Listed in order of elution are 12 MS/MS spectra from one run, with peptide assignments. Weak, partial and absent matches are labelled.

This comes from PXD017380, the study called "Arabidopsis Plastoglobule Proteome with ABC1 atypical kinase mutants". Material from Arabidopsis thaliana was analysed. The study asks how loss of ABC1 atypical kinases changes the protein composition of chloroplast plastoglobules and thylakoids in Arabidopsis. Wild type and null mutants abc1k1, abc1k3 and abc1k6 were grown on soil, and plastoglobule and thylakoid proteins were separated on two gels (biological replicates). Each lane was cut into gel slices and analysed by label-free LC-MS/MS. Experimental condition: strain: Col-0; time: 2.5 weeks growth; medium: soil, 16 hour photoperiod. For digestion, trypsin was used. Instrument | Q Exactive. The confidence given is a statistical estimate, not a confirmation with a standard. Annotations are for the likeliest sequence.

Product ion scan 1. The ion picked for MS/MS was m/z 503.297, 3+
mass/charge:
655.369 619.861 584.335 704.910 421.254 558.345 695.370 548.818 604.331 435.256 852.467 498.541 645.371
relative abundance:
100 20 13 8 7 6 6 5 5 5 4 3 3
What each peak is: y4 at 558.35; y7^2 at 435.26; y9^2 at 548.82; y10^2 at 584.34; y11^2 at 619.86; y12^2 at 655.37; y13^2 at 704.91; y7-NH3 at 852.47
Sequence: VVAAALNPVDAK(fo)RR
Confidence: more likely than not, 80%

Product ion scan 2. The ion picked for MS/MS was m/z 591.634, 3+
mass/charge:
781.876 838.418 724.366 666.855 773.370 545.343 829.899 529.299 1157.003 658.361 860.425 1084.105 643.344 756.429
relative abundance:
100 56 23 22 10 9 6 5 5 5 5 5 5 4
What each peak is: y4 at 545.34; y11^2 at 666.86; y12^2 at 724.37; y13^2 at 781.88; y14^2 at 838.42; y5-NH3 at 643.34; y13-NH3^2 at 773.37; y14-NH3^2 at 829.90
Sequence: PLDDNQTITDDTRIR
Confidence: highly likely, 90%
Chemical formula: C72H121N23O29
Protein match: Phosphoglycerate kinase 1, chloroplastic (PGK1, Q9LD57)
Protein positions: 104-118
Species: Arabidopsis thaliana
Order taken from the database: N5-D11, T12-R15

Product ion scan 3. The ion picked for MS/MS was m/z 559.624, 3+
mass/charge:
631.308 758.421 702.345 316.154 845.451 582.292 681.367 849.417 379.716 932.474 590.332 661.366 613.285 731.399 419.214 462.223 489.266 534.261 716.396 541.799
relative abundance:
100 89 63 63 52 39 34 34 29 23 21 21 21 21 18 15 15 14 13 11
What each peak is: y5 at 534.26; y6 at 631.31; y7 at 702.35; y8 at 849.42; y9^2 at 489.27; y11^2 at 582.29; y13^2 at 681.37; b3 at 316.15; y6-H2O at 613.29
Sequence: TDVVVADKFAPDANSK
Confidence: highly likely, 90%
Chemical formula: C73H117N19O26
Protein match: Phosphoglycerate kinase 1, chloroplastic (PGK1, Q9LD57)
Protein positions: 344-359
Species: Arabidopsis thaliana
Order taken from the database: T1-V3, A6-D7, D12-K16

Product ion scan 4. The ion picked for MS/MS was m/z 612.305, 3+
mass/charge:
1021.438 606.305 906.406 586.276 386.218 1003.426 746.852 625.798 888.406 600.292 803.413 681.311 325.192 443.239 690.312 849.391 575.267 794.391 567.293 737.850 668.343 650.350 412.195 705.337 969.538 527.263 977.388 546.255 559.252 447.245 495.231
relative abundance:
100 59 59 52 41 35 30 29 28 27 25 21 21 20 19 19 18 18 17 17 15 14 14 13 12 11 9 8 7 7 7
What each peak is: y3 at 386.22; y5 at 705.34; y7 at 849.39; y8 at 906.41; y9 at 1021.44; y10^2 at 575.27; y11^2 at 625.80; y12^2 at 690.31; y13^2 at 746.85; y14^2 at 803.41; y4-H2O at 586.28; y8-H2O at 888.41; y9-H2O at 1003.43; y12-H2O^2 at 681.31; y13-H2O^2 at 737.85; y14-H2O^2 at 794.39; b3-H2O at 325.19; p-H2O^3 at 606.31
Sequence: QTLLETKDGGSTW(diox)NPR
Confidence: highly likely, 90%
Chemical formula: C77H123N23O29
Order taken from the database: Q1-T2, G10-S11, T12-W13, N14-R16

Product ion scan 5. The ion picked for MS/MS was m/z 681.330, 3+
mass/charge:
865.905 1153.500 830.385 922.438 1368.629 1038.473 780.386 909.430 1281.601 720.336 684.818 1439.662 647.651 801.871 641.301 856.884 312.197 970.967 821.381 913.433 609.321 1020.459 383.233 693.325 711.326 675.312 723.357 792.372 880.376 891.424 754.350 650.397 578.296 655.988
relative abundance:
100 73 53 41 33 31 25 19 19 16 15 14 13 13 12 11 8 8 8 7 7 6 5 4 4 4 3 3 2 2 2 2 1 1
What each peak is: y4 at 609.32; y6 at 780.39; y7 at 909.43; y8 at 1038.47; y9 at 1153.50; y10 at 1281.60; y10^2 at 641.30; y11 at 1368.63; y11^2 at 684.82; y12 at 1439.66; y12^2 at 720.34; y13^2 at 801.87; y14^2 at 830.39; y15^2 at 865.91; y16^2 at 922.44; y17^2 at 970.97; y17^3 at 647.65; b3 at 312.20; b4 at 383.23; y7-H2O at 891.42; y8-H2O at 1020.46; y12-H2O^2 at 711.33; y14-H2O^2 at 821.38; y16-H2O^2 at 913.43
Sequence: TPIAGYASKDEEGNC(cam)IFR(me)
Confidence: highly likely, 85%
Chemical formula: C88H136N24O30S
Order taken from the database: G13-N14, C15-R18

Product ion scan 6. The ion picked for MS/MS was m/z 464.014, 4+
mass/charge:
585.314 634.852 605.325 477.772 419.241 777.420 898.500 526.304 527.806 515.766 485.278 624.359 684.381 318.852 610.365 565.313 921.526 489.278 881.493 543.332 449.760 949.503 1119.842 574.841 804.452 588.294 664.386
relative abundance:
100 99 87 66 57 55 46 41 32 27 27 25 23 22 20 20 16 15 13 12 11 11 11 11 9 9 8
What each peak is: y3 at 419.24; y4 at 605.33; y7 at 898.50; y7^2 at 449.76; y8^2 at 527.81; y9^2 at 585.31; y10^2 at 634.85; y11^2 at 684.38; y13^2 at 777.42; b5 at 485.28; b9^2 at 477.77; b9^3 at 318.85; b10^2 at 526.30; b12^2 at 624.36; y4-NH3 at 588.29
Sequence: AVKGEVVDRPPVWLMR via the M+1 peak
Confidence: almost certain, 99%
Chemical formula: C84H138N24O21S
Order taken from the database: A1-K3, G4-E5, P11-V12, L14-R16

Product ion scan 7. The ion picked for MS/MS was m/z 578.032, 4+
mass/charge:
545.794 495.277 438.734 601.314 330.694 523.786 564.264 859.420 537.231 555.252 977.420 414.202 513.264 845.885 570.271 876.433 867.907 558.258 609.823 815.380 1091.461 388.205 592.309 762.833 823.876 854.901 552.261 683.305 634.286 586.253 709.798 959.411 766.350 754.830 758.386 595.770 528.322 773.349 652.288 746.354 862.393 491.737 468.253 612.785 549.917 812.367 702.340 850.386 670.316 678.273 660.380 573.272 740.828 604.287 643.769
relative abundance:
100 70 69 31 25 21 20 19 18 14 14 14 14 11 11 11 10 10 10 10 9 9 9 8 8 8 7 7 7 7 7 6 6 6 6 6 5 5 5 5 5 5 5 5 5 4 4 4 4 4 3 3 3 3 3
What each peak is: y5 at 660.38; y5^2 at 330.69; y6^2 at 388.21; y7^2 at 438.73; y8^2 at 495.28; y9^2 at 545.79; y10^2 at 609.82; y14^2 at 850.39; b4 at 414.20; b5 at 513.26; b8 at 862.39; b9 at 977.42; b10 at 1091.46; y4-NH3 at 528.32; y6-NH3 at 758.39; y7-NH3 at 859.42; y10-NH3^2 at 601.31; b6-H2O at 592.31; b9-H2O at 959.41
Sequence: ADLNVPLDDNQTITDDTRIR with an aluminium ion in place of three protons (+23.958 Da) (unlocalised)
Confidence: highly likely, 90%
Protein match: Phosphoglycerate kinase 1, chloroplastic (PGK1, Q9LD57)
Protein positions: 99-118
Species: Arabidopsis thaliana

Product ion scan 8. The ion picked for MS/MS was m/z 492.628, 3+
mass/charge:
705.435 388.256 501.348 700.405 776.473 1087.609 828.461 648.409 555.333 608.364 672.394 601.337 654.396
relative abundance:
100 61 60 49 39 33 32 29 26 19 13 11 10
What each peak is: y3 at 388.26; y4 at 501.35; y5 at 648.41; y6 at 705.44; y7 at 776.47; y10 at 1087.61; y11^2 at 608.36; b5 at 601.34; b6 at 700.41; b8 at 828.46
Sequence: FLKPS(fo)VAGFLLQK
Confidence: highly likely, 85%
Chemical formula: C72H114N16O17
Order taken from the database: F1-L2, P4-S5, L11-K13

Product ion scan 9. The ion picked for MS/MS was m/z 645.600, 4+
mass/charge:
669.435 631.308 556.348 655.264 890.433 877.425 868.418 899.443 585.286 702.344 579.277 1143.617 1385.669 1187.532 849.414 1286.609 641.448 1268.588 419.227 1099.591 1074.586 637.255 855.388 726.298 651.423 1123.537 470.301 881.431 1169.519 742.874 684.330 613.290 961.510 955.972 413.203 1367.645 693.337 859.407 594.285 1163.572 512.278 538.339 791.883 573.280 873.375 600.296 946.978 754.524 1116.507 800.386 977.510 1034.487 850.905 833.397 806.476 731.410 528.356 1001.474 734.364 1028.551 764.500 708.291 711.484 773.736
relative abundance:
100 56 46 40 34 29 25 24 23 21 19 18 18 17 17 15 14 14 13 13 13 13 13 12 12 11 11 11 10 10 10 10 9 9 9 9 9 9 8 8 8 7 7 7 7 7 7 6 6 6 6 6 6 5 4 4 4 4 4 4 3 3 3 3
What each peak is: y4 at 419.23; y6 at 631.31; y7 at 702.34; y8 at 849.41; y9 at 977.51; y11 at 1187.53; y12 at 1286.61; y13 at 1385.67; y13^2 at 693.34; y14^2 at 742.87; y15^2 at 800.39; y16^2 at 850.91; y17^2 at 899.44; y18^2 at 955.97; b6 at 556.35; b7 at 669.44; y6-H2O at 613.29; y7-H2O at 684.33; y11-H2O at 1169.52; y12-H2O at 1268.59; y13-H2O at 1367.65; y14-NH3^2 at 734.36; y17-H2O^2 at 890.43; y18-H2O^2 at 946.98; b6-H2O at 538.34; b7-H2O at 651.42; b8-H2O at 764.50; a6 at 528.36; int. PTDV at 413.20
Sequence: AKGVSLLLPTDVVVADKFAPDANSK with an aluminium ion in place of three protons (+23.958 Da); the site is not settled
Confidence: highly likely, 90%
Protein match: Phosphoglycerate kinase 1, chloroplastic (PGK1, Q9LD57)
Protein positions: 335-359
Species: Arabidopsis thaliana

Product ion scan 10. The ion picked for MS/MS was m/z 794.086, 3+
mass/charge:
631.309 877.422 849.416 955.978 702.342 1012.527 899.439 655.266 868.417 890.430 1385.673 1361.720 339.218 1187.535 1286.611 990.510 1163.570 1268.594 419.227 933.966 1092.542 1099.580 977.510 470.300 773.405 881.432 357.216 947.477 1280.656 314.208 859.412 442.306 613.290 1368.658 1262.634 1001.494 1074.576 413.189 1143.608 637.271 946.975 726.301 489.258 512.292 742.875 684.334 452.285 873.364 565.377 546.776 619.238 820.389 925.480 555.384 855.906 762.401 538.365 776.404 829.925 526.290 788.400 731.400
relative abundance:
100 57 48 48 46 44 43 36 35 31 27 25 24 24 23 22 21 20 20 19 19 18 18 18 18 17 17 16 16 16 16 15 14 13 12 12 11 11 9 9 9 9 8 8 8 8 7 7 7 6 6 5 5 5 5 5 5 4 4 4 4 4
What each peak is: y4 at 419.23; y6 at 631.31; y7 at 702.34; y8 at 849.42; y9 at 977.51; y9^2 at 489.26; y10 at 1092.54; y10^2 at 546.78; y11 at 1163.57; y12 at 1262.63; y13 at 1361.72; y17^2 at 899.44; y18^2 at 955.98; y19^2 at 1012.53; b4 at 357.22; b5 at 470.30; y6-H2O at 613.29; y7-H2O at 684.33; y17-H2O^2 at 890.43; y18-H2O^2 at 946.98; y18-NH3^2 at 947.48; b5-H2O at 452.29; b6-H2O at 565.38; a5 at 442.31; p-NH3^3 at 788.40; int. SLL at 314.21
Sequence: GVSLLLPTDVVVADKFAPDANSK plus an aluminium ion in place of three protons (+23.958 Da), site not determined
Confidence: highly likely, 90%
Protein match: Phosphoglycerate kinase 1, chloroplastic (PGK1, Q9LD57)
Protein positions: 337-359
Species: Arabidopsis thaliana

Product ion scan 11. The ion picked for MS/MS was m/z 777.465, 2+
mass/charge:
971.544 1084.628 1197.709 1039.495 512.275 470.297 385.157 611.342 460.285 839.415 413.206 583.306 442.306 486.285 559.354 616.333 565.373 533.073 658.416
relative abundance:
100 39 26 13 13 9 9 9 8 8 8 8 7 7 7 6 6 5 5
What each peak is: no assignments
Sequence: not identified

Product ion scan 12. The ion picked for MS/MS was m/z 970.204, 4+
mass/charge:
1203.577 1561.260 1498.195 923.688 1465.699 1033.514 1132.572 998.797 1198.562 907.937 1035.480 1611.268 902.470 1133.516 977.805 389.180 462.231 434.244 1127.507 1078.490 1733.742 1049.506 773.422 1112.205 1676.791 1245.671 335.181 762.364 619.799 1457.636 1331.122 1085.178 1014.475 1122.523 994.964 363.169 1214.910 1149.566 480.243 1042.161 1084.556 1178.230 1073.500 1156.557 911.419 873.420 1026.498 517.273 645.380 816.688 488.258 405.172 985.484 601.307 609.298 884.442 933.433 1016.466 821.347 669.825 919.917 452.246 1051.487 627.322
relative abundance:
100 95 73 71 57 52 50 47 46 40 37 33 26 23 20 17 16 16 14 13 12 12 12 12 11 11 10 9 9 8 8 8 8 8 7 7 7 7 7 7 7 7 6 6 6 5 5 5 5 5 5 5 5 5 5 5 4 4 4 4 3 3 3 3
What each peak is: y5 at 645.38; y6 at 773.42; y7 at 902.47; y8 at 1033.51; y9 at 1132.57; y10 at 1245.67; y18^2 at 1122.52; y24^3 at 998.80; y27^3 at 1133.52; y30^4 at 923.69; b5 at 480.24; b6 at 627.32; y7-H2O at 884.44; y8-NH3 at 1016.47; y15-H2O^2 at 911.42; y17-H2O^2 at 1049.51; b4-H2O at 363.17; b5-H2O at 462.23; b6-H2O at 609.30
Sequence: EGPPVFEQPEMTYEKLM(diox)EYGNMLVMEQENVKR
Confidence: less likely, 15%
Could also be: EGPPVFEQPEMTYEKLMEYGNM(diox)LVMEQENVKR, less likely, 15%; EGPPVFEQPEM(diox)TYEKLMEYGNMLVMEQENVKR, less likely, 10%